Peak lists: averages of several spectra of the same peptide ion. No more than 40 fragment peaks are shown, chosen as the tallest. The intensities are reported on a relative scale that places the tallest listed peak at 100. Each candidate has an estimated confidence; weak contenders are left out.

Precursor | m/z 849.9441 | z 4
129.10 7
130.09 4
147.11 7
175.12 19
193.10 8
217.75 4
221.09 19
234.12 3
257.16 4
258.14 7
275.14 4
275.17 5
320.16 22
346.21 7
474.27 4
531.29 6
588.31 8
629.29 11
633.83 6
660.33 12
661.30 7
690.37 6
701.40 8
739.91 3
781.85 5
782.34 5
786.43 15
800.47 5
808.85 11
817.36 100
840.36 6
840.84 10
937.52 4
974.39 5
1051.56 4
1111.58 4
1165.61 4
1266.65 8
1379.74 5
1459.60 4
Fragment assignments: 129.10 y1-H2O; 130.09 y1-NH3; 147.11 y1; 257.16 y2-H2O; 258.14 y2-NH3; 275.17 y2; 320.16 int GYV; 346.21 y3; 474.27 y4; 588.31 y5; 633.83 y11 2+; 690.37 y12 2+; 701.40 y6; 739.91 y13 2+; 937.52 y8; 1051.56 y9; 1165.61 y10; 1266.65 y11; 1379.74 y12
Sequence: AQPFEGLGSGVIIN[Deamidated]AN[Deamidated]KGYVLTNNHVINQAQK
P(correct): 90%
Next best: none close
Modifications: deamidation on N14 and deamidation on N16 | Intensity explained: 32% | Order not fixed by the main ion series: A1-Y19, H25-V26

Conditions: Derived from Escherichia coli. Fragmentation | HCD.